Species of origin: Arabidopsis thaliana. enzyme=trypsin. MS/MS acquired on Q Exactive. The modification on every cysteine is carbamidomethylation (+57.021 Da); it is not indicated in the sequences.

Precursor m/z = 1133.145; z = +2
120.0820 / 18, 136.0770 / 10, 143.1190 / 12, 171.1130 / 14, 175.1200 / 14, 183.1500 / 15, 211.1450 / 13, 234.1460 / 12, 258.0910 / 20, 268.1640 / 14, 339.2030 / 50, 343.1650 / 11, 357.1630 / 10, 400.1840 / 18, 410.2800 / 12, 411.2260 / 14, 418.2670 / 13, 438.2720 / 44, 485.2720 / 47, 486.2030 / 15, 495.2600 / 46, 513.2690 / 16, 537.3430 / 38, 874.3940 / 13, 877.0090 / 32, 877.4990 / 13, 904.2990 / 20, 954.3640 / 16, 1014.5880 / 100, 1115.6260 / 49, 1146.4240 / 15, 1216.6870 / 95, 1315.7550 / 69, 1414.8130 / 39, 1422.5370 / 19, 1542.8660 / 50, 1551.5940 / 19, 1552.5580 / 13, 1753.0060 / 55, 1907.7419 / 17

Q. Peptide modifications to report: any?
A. Yes. Mods: deamidation on N4.

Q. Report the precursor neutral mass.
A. 2264.275 Da; that is (m/z − 1.00728) times 2.

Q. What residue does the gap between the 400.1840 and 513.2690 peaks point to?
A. Gap: 113.0850 | Match: leucine or isoleucine (L/I) | Residue mass: 113.0841

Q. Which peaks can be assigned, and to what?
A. 234.1460 is y2; 418.2670 is y4; 1014.5880 is y10; 1115.6260 is y11; 1216.6870 is y12; 1315.7550 is y13; 1414.8130 is y14; 1542.8660 is y16; 1753.0060 is y18; 877.0090 is y18 2+; 171.1130 is b2; 343.1650 is b4; 400.1840 is b5; 513.2690 is b6; 495.2600 is b6-H2O; 143.1190 is a2; 485.2720 is a6; 183.1500 is int. LP-CO; 211.1450 is int. LP; 268.1640 is int. GLP; 339.2030 is int. PLGA; 411.2260 is int. PEIA; 438.2720 is int. PLGAV; 537.3430 is int. PLGAVV

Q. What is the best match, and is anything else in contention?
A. GIGN[Deamidated]GLPLGAVVTTPEIASVLASK
Est. probability: 95%